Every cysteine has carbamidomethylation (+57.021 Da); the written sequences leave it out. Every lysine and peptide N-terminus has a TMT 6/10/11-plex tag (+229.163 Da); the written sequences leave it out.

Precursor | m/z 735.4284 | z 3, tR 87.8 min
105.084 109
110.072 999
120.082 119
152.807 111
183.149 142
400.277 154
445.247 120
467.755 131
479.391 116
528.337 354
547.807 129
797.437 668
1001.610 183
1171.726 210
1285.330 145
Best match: VAQPGDHVAVSGVFLPLLR, fairly confident, 90%
Molecular formula: C99[13C]4H167N26[15N]O26 | Monoisotopic mass: 2203.2680 Da | Precursor mass error: -2.1 ppm | Share of listed intensity explained: 76% | Backbone bonds with an ion: 6 of 18 | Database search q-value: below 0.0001
Annotation: 110.072 = H immonium, 120.082 = F immonium, 400.277 = b2, 467.755 = b7²⁺, 528.337 = b3, 797.437 = b6, 1001.610 = y9, 1171.726 = y11

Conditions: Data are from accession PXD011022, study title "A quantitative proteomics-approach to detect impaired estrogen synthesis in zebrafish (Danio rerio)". The material is from Danio rerio. Sample conditions: material: testis; time: 21 days exposure. Digestion: trypsin. The instrument in this experiment was Q Exactive.